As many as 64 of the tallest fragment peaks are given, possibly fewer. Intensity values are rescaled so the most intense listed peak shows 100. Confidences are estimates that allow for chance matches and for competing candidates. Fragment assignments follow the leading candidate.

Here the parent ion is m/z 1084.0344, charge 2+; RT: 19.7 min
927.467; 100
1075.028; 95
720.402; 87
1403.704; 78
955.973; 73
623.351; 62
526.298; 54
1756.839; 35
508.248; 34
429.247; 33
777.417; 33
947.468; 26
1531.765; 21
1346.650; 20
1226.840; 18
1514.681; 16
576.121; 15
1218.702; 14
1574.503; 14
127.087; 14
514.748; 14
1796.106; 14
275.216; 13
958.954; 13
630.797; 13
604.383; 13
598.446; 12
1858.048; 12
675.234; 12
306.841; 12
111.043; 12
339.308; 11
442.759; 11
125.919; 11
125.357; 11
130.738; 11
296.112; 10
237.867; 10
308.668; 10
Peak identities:
ion	m/z
y4	429.247
y5 +P	526.298
y6 +P	623.351
y7 +P	720.402
y8 +G	777.417
y14	1403.704
y15 +Q	1531.765
y18^2+ +PPQ	927.467
y19^2+ +G	955.973
b5	508.248
y19-NH3^2+	947.468
precursor-H2O^2+	1075.028
Candidate sequences: {"QQGPPQQGGQQQQGPPPPQGK": 0.99}
Mods: none; Precursor error: -1.1 ppm; Backbone bonds with an ion: 10 of 20; Species: Homo sapiens

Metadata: The specimen is from Homo sapiens. Fragmentation used: HCD.